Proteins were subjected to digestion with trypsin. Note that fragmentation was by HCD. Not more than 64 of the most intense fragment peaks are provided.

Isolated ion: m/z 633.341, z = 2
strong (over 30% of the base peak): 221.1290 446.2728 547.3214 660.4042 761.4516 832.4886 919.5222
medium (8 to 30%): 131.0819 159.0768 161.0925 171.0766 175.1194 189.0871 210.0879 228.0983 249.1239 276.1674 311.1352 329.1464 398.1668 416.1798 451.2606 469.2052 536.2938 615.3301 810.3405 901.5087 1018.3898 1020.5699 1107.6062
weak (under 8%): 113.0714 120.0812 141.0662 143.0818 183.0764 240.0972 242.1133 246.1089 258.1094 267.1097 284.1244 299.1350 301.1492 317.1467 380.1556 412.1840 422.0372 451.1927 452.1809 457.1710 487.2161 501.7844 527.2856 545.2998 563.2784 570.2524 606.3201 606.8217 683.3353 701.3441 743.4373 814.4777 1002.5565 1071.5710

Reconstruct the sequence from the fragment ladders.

Precursor (2+) at m/z 633.341: neutral mass 1264.667 Da.

y ions in order from the C-terminus, measured from water plus a proton (19.018):
y1 175.1194: +156.1016 = R
y2 276.1674: +101.0480 = T
y4 446.2728: +170.1054 = a mass that would fit A + V, or G + L/I
y5 547.3214: +101.0486 = T
y6 660.4042: +113.0828 = L/I
y7 761.4516: +101.0474 = T
y8 832.4886: +71.0370 = A
y9 919.5222: +87.0336 = S
y10 1020.5699: +101.0477 = T
y11 1107.6062: +87.0363 = S
Remainder from the last y ion to MH+: 158.07 = a mass that would fit A + S, or G + T

The b ions, taken from the N-terminus, build up from a proton (1.007):
b2 159.0768: +158.0695 = a mass that would fit A + S, or G + T
b3 246.1089: +87.0321 = S

So far the sequence reads {158.0695}STSATLT{170.1054}TR, with masses in place of the unread parts. L is written for L/I.

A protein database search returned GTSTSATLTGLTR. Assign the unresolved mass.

GT accounts for the 158.0695 gap (calc. 158.069).
GL accounts for the 170.1054 gap (calc. 170.106).
Calculated mass 1264.662 Da; observed 1264.667 Da.

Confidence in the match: confident, 99%
Labelled peaks:
131.08	a2
141.07	b2-18
159.08	b2
161.09	int. TS-28
171.08	int. TS-18
175.12	y1
189.09	int. TS
228.10	b3-18
246.11	b3
276.17	y2
329.15	b4-18
416.18	b5-18
446.27	y4
451.26	y9-18^2
487.22	b6-18
501.78	y10-18^2
545.30	y11-18^2
547.32	y5
660.40	y6
701.34	b8-18
743.44	y7-18
761.45	y7
814.48	y8-18
832.49	y8
901.51	y9-18
919.52	y9
1002.56	y10-18
1020.57	y10
1107.61	y11